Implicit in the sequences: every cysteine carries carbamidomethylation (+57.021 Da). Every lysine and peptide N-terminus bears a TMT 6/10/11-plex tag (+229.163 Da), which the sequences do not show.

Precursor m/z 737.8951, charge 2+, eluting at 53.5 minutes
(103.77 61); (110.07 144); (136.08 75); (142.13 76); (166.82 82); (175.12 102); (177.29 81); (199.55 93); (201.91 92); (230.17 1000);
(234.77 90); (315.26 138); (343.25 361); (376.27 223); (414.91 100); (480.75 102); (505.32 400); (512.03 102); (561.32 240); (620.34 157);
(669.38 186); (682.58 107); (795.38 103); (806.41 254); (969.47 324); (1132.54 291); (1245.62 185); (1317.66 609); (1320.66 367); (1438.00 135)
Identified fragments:
376.27 y1
505.32 y2
620.34 y3
806.41 y5
969.47 y6
1132.54 y7
343.25 b1
669.38 b3
315.26 a1
136.08 immonium Y
230.17 tag ion
Peptide: LYYGEDEK, very strong, 99%
Chemical formula: C62[13C]8H105N11[15N]2O21 | Calculated monoisotopic mass: 1473.7757 Da | Error: -0.0 ppm | Share of listed intensity explained: 54% | Cleavages seen: 6 of 7 | Protein's organism: Felis catus | Neutral mass: 1473.776 Da

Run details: The biological source of the sample is Felis catus. Recorded for this sample: material: kidney medulla. The digestion used trypsin. Data acquired on Orbitrap Fusion Lumos.